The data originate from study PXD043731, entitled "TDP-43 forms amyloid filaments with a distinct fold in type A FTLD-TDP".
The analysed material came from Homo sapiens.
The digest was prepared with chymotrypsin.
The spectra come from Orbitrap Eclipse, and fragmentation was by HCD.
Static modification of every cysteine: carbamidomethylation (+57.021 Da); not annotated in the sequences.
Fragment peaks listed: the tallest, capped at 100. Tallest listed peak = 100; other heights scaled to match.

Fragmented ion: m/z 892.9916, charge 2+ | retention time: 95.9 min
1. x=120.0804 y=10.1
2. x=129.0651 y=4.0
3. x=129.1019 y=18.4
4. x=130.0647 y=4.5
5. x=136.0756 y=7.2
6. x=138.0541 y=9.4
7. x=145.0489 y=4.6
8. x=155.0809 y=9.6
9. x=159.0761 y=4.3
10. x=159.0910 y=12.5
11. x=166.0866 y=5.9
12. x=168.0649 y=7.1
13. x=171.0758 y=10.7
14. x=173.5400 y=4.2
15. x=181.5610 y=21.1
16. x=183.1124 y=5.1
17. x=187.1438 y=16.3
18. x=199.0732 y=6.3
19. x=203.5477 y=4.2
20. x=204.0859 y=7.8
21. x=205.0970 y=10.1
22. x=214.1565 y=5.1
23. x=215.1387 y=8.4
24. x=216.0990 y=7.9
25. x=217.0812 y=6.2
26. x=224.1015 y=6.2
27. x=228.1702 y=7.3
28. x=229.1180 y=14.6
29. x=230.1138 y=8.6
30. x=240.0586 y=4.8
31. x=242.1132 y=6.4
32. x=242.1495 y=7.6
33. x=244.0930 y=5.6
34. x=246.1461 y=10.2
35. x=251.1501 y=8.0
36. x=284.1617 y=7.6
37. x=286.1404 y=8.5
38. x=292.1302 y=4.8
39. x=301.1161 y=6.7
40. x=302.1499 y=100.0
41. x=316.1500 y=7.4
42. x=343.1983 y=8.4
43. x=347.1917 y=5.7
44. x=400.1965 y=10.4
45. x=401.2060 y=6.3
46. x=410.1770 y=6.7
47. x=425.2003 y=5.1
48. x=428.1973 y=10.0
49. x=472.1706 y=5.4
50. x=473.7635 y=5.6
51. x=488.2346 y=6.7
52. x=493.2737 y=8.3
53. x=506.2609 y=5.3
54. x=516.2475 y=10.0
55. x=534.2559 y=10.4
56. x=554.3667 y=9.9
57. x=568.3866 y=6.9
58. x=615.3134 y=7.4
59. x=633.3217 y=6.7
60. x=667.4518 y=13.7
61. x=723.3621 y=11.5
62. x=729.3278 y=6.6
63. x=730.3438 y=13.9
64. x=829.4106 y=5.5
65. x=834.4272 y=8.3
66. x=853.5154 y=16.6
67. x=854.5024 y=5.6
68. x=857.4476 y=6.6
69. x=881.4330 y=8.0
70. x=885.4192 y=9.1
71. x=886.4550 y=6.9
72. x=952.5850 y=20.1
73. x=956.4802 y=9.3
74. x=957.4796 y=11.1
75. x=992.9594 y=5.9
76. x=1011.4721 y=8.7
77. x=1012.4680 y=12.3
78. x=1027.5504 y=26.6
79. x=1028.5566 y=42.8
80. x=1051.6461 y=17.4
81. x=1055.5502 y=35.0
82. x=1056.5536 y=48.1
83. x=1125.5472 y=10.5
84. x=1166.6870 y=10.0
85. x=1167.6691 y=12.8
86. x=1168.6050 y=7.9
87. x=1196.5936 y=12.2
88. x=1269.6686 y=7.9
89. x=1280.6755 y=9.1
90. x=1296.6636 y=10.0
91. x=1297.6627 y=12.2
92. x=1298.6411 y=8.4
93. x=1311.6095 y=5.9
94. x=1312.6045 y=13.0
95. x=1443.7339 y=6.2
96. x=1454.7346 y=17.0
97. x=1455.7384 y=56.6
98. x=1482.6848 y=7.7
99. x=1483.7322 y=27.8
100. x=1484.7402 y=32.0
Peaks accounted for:
246.1461 → y2
347.1917 → y3
228.1702 → b2
554.3667 → b5
667.4518 → b6
853.5154 → b8
952.5850 → b9
1051.6461 → b10
1166.6870 → b11
229.1180 → y2-NH3
Putative IDs: {"VKVNIIGEVVDQGSTNL": "90%"}
Calculated mass: 1783.9680 Da; Precursor mass error: +0.4 ppm; Cleavages seen: 9 of 16; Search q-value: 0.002; Precursor neutral mass: 1783.969 Da